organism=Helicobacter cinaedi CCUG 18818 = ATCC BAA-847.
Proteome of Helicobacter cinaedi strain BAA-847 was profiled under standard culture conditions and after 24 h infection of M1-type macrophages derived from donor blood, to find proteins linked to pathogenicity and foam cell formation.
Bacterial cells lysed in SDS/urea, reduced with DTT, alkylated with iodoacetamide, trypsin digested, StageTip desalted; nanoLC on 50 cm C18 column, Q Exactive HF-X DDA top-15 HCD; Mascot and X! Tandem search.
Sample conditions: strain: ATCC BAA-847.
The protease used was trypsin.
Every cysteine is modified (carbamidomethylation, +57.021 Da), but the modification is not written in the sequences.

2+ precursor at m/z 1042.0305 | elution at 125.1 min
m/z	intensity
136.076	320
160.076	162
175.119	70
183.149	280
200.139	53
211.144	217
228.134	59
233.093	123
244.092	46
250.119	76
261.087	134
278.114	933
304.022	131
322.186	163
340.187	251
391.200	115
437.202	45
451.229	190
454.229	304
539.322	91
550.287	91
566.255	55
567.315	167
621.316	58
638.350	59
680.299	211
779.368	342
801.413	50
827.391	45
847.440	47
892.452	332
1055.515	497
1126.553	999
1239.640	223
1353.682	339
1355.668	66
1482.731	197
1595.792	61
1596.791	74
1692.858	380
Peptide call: YNLPLENIAYIVNDEFR [high, 99%]
Modifications: none; Calculated monoisotopic mass: 2082.0422 Da; Matched intensity: 89%; Cleavages seen: 15 of 16; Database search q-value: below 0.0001; Source protein: HAD hydrolase, family IA, variant 1 (HCBAA847_0811, A0AAI8MLY4); Taxon: Helicobacter cinaedi; Observed mass: 2082.046 Da
Assignments: y1 175.12; y2 322.19; y3 451.23; y4 566.26; y5 680.30; y6 779.37; y7 892.45; y8 1055.52; y9 1126.55; y10 1239.64; y11 1353.68; y12 1482.73; y13 1595.79; y14 1692.86; b2 278.11; b3 391.20; b2-NH3 261.09; b7-NH3 827.39; a2 250.12; int LP-CO 183.15; int NL-CO 200.14; int LP 211.14; int NL 228.13; int EN 244.09; int PLE 340.19; int PLEN 454.23; int PLENI 567.32; int PLENIA 638.35; imm Y 136.08; y13 isotope 1596.79